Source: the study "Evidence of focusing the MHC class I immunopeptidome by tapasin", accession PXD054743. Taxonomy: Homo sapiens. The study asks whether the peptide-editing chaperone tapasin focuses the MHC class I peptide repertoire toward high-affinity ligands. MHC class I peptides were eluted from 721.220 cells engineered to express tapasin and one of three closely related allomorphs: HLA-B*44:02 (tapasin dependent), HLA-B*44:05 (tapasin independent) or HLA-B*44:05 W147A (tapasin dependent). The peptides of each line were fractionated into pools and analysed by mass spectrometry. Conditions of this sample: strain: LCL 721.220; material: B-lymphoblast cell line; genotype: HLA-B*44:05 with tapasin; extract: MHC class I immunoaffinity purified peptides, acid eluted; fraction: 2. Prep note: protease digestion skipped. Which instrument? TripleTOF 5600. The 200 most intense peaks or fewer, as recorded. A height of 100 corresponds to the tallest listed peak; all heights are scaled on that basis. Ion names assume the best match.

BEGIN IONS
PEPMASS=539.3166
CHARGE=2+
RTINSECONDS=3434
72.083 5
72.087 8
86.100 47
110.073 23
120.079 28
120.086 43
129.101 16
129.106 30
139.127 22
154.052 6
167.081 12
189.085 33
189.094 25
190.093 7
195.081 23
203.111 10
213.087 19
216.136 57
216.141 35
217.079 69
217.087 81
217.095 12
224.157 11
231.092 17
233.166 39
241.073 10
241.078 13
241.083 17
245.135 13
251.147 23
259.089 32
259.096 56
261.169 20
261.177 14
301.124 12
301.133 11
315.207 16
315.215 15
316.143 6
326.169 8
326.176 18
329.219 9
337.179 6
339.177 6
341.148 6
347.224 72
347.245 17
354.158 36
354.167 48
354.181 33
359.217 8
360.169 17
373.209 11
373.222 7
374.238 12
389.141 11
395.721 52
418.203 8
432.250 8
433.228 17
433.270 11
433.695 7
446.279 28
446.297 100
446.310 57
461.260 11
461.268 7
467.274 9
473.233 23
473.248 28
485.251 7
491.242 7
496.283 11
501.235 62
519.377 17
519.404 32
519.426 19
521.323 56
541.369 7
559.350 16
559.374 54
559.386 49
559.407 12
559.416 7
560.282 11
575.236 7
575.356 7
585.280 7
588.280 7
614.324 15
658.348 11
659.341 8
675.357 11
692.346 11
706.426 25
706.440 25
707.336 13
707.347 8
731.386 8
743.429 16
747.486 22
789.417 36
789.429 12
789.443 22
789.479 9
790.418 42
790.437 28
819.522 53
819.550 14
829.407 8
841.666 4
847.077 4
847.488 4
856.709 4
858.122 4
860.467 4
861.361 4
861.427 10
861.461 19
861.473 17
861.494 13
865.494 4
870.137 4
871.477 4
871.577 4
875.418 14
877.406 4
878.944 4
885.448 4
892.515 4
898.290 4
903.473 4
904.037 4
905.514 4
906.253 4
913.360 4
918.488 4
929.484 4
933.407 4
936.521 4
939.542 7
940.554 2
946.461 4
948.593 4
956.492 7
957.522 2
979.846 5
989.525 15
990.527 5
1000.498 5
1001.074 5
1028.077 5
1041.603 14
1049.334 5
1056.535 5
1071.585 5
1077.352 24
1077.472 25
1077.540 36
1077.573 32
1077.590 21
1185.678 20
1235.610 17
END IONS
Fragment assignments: 347.224 is y(3) +SKL | 559.374 is y(5) +IV | 706.440 is y(6) +F | 819.522 is y(7) +L | 259.089 is b(2) +EE | 731.386 is b(6) | 541.369 is y(5)-H2O | 241.078 is b(2)-H2O | 354.158 is b(3)-H2O | 929.484 is b(8)-NH3 | 231.092 is a(2) | 374.238 is int(LFI) | 120.079 is imm(F)
Peptide: EELFIVSKL (very high)
PTMs: none; Molecular formula: C51H84N10O15; Backbone bonds with an ion: 4 of 8; Source protein: Aldo-keto reductase family 1 member B1 (AKR1B1, P15121); Position in protein: 71-79; Measured neutral mass: 1076.619 Da